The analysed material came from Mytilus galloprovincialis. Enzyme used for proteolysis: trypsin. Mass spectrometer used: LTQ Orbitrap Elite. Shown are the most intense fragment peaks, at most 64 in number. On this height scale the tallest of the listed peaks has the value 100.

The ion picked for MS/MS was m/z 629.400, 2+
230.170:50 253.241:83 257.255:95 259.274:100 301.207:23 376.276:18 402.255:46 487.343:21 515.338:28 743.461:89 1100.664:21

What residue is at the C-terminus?
That is lysine (K).

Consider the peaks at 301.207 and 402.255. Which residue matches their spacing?
It works out to 101.048, which fits threonine (T) (residue mass 101.048).

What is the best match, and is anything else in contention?
1) [TMT6plex]-ATIPAQAK[TMT6plex] | 0.95

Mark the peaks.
[(376.276, "y1 +K[TMT6plex]"), (743.461, "y5"), (301.207, "b1 +[TMT6plex]-A"), (402.255, "b2 +T"), (515.338, "b3 +I"), (487.343, "a3"), (230.170, "intact tag")]

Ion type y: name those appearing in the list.
y1 and y5.

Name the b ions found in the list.
b1, b2 and b3.

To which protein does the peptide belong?
Nuclear pore complex protein Nup214 (MGAL_10B027337, A0A8B6FIV9), residues 182 to 189.

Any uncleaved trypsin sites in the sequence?
Missed cleavages: none.